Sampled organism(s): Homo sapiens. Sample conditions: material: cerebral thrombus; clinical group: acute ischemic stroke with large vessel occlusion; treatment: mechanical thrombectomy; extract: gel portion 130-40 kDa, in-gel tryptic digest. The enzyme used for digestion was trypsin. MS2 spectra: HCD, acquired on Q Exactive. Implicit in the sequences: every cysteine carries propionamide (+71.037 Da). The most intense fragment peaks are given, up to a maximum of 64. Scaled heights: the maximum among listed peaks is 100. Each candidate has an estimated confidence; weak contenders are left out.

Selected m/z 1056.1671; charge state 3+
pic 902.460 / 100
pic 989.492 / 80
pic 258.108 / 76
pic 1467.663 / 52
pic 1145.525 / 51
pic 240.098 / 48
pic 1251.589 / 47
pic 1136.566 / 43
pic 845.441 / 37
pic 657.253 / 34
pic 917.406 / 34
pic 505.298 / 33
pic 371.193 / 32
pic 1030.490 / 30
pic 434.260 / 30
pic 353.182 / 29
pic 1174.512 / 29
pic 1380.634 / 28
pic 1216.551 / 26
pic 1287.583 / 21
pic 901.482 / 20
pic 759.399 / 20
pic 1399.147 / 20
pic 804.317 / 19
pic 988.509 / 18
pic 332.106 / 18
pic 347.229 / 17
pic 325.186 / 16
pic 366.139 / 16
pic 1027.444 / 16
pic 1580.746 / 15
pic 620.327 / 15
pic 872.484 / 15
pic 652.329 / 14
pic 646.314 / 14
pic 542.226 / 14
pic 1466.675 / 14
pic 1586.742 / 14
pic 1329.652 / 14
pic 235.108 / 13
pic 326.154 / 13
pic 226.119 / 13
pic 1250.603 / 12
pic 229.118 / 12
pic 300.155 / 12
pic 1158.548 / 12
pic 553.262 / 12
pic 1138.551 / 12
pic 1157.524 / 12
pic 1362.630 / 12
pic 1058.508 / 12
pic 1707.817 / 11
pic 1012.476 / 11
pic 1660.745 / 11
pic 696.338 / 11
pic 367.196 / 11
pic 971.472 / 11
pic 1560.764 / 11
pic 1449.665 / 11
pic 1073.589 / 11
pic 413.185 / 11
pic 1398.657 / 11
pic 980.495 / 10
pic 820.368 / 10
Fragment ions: 347.229 (y(3)+), 434.260 (y(4)+), 505.298 (y(5)+), 620.327 (y(6)+), 845.441 (y(8)+), 902.460 (y(9)+), 989.492 (y(10)+), 1136.566 (y(11)+), 1251.589 (y(12)+), 1380.634 (y(13)+), 1467.663 (y(14)+), 1580.746 (y(15)+), 1398.657 (y(26)++), 258.108 (b(2)+), 371.193 (b(3)+), 696.338 (b(6)+), 1027.444 (b(9)+), 1174.512 (b(10)+), 1287.583 (b(11)+), 1586.742 (b(14)+), 971.472 (y(10)-H2O+), 1362.630 (y(13)-H2O+), 1449.665 (y(14)-H2O+), 240.098 (b(2)-H2O+), 353.182 (b(3)-H2O+), 226.119 (internal PQ), 229.118 (internal LD), 235.108 (internal FS), 300.155 (internal LDA), 326.154 (internal PPM), 413.185 (internal PPMS), 542.226 (internal PPMSE), 657.253 (internal PPMSED), 1399.147 (y(26)++ isotope)
Likeliest peptide: EQLPPMSEDFLLDALSEDFSGPQN(+0.98)ASSLK
Confidence: confident, 99%
Next best: none
Modifications: deamidation on N24 | Molecular formula: C138H212N32O51S | Intensity explained: 66% | Protein match: Calpastatin (CAST, P20810) | Precursor neutral mass: 3165.479 Da | Order not shown by the fragments: E1-Q2, P4-M6, S7-D9, L12-A14, P22-Q23, S27-K29